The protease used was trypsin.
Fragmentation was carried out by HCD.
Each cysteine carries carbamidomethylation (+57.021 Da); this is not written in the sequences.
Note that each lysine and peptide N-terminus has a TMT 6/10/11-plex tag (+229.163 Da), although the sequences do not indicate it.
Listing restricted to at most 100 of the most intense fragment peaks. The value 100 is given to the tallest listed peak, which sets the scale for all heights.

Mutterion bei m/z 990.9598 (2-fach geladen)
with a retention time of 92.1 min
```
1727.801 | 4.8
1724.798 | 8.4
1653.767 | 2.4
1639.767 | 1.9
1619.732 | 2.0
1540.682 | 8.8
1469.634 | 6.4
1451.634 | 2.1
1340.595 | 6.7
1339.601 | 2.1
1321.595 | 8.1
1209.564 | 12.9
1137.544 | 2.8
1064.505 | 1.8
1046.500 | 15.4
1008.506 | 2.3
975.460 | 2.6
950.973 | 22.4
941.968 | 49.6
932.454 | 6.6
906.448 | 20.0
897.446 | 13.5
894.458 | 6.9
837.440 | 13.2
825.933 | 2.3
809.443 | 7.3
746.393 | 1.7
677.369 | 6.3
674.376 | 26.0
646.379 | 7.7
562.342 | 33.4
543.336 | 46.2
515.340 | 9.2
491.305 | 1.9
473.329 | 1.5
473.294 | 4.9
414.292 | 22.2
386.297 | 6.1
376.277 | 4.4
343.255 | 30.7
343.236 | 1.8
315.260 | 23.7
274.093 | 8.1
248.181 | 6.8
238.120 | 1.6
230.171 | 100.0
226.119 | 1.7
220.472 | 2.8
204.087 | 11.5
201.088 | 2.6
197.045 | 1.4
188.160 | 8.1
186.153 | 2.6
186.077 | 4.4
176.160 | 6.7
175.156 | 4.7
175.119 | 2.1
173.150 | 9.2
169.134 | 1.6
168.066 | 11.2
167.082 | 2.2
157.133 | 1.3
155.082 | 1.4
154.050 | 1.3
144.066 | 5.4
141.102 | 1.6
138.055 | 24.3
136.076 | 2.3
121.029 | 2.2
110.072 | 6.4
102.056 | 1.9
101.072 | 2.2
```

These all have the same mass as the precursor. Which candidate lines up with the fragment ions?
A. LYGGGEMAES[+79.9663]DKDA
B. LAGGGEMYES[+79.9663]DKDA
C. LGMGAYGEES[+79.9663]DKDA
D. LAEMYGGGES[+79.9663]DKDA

Best fit: D
b and y ions matched to peaks: 5 for A, 6 for B, 5 for C and 10 for D.

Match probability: 0.99
Matched peaks:
230.171  whole tag
941.968  parent-H3PO4++
543.336  b(3)+
562.342  y(3)+
343.255  b(1)+
674.376  b(4)+
315.260  a(1)+
414.292  b(2)+
1046.500  y(9)-H3PO4+
897.446  b(13)-H3PO4++
837.440  b(5)+
1209.564  y(10)-H3PO4+
515.340  a(3)+
1540.682  y(13)-H3PO4+
1321.595  b(11)-H3PO4+
646.379  a(4)+
809.443  a(5)+
894.458  b(6)+
1340.595  y(11)-H3PO4+
932.454  y(7)-H3PO4+
1469.634  y(12)-H3PO4+
677.369  y(4)+
386.297  a(2)+
473.294  int. DK
1137.544  b(9)+
201.088  int. AE
1008.506  b(8)+
136.076  imm Y
102.056  imm E
746.393  y(5)-H3PO4+